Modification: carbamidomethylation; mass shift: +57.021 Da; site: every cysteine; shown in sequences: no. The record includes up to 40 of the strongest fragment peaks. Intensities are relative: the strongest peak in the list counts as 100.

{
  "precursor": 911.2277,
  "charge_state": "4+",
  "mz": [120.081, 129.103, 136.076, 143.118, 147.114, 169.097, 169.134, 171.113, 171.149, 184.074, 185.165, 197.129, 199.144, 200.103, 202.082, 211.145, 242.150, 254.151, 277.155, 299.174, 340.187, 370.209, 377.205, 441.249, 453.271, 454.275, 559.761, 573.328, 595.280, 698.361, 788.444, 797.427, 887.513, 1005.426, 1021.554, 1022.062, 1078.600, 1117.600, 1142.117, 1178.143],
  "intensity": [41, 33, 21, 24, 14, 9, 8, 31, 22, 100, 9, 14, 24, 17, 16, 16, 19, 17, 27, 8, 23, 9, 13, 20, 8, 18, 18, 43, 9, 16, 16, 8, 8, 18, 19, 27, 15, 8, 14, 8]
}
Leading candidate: SNATEM[Oxidation]AVGAGIAVAGALGAAAAAVADKVTEVSKPVTEK
Est. probability: 90%
Could also be: nothing close
Chemical formula: C155H265N43O55S | Theoretical neutral mass: 3640.8982 Da | Mass error: -4.5 ppm | Cleavages seen: 10 of 38 | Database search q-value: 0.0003 | Protein match: Uncharacterized protein (NCU01283, V5IMD1) | Protein positions: 944-982 | Species: Neurospora crassa | Precursor neutral mass: 3640.882 Da | Order not shown by the fragments: S1-N2, A3-G11, I12-A15, G16-L18, G19-V29, T30-E31, S33-K34, P35-V36, T37-E38
Annotation:
y1	147.114
y3	377.205
y5	573.328
y7	788.444
y8	887.513
y10	1117.600
y21++	1021.554
y24++	1142.117
b2	202.082
b11	1005.426
y1-H2O	129.103
b2-H2O	184.074
internal AGA	200.103
internal AGI	242.150
y21++ iso1	1022.062

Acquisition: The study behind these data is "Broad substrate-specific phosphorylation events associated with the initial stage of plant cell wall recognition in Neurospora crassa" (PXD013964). The sample is from Neurospora crassa. Conditions of this sample: strain: FGSC 2489; genotype: wild type; medium: Vogel's salts, pre-grown on 2% sucrose; treatment: cellobiose; dose: 0.5%; time: 2 minute. Digestion protease: trypsin. MS used: Q Exactive.